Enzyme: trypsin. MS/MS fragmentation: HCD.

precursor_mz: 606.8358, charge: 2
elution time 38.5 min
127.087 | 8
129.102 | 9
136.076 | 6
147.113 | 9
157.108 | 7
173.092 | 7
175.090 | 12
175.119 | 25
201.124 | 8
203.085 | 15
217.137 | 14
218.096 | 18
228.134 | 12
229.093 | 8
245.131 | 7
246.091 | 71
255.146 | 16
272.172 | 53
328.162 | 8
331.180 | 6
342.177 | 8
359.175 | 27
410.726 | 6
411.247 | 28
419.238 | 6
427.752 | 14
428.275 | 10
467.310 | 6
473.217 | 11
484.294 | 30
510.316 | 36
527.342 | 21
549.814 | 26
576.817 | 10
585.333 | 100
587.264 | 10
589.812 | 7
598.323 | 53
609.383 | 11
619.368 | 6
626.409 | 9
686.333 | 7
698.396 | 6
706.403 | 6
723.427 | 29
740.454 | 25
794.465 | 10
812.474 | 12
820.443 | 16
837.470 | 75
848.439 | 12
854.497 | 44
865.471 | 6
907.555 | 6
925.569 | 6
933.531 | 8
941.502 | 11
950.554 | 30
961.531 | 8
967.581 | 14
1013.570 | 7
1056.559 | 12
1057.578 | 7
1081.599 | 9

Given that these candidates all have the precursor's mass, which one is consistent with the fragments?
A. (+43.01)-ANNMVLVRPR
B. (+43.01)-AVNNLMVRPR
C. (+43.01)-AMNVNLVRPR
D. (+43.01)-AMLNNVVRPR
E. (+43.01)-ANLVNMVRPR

Candidate D. How many b and y ions does each candidate match? 8 for A, 8 for B, 10 for C, 17 for D and 9 for E.

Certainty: 0.99
Interpreted peaks:
| m/z | ion |
|---|---|
| 157.11 | y1-18 |
| 175.12 | y1 |
| 217.14 | int ML-28 |
| 218.10 | a2 |
| 228.13 | int LN |
| 229.09 | int NN |
| 245.13 | int ML |
| 246.09 | b2 |
| 255.15 | y2-17 |
| 272.17 | y2 |
| 328.16 | int NNV |
| 331.18 | a3 |
| 342.18 | int LNN |
| 359.18 | b3 |
| 411.25 | y3-17 |
| 419.24 | y7-17^2 |
| 427.75 | y7^2 |
| 428.28 | y3 |
| 473.22 | b4 |
| 484.29 | y8^2 |
| 510.32 | y4-17 |
| 527.34 | y4 |
| 549.81 | y9^2 |
| 587.26 | b5 |
| 598.32 | precursor-17^2 |
| 609.38 | y5-17 |
| 626.41 | y5 |
| 686.33 | b6 |
| 723.43 | y6-17 |
| 740.45 | y6 |
| 837.47 | y7-17 |
| 854.50 | y7 |
| 941.50 | b8 |
| 950.55 | y8-17 |
| 967.58 | y8 |
| 1081.60 | y9-17 |